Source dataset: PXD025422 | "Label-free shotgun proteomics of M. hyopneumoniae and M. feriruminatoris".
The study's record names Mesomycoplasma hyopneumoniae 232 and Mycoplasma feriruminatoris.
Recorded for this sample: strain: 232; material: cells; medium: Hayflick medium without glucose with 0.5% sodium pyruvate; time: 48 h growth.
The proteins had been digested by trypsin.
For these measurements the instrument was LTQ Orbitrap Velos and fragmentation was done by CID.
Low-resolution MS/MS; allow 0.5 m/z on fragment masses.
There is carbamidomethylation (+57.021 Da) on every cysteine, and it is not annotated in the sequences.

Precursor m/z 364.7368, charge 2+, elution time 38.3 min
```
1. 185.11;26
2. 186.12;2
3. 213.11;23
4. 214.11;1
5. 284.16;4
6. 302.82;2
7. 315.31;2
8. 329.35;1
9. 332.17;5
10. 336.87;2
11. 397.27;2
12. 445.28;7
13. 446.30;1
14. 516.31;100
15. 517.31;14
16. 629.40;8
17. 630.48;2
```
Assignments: 332.17 -> y4, 445.28 -> y5 +L, 516.31 -> y6 +A, 629.40 -> y7 +L, 213.11 -> b2 +VL, 284.16 -> b3 +A, 397.27 -> b4 +L, 185.11 -> a2, 446.30 -> y5+i, 517.31 -> y6+i, 630.48 -> y7+i
Proposed sequence: VLALGGAK, 99%
Mods: none
Formula: C33H61N9O9
Precursor error: -0.2 ppm
Share of listed intensity explained: 95%
Backbone bonds with an ion: 4 of 7
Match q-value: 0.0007
Neutral mass: 727.459 Da
Residues whose order the peaks leave open: G5-K8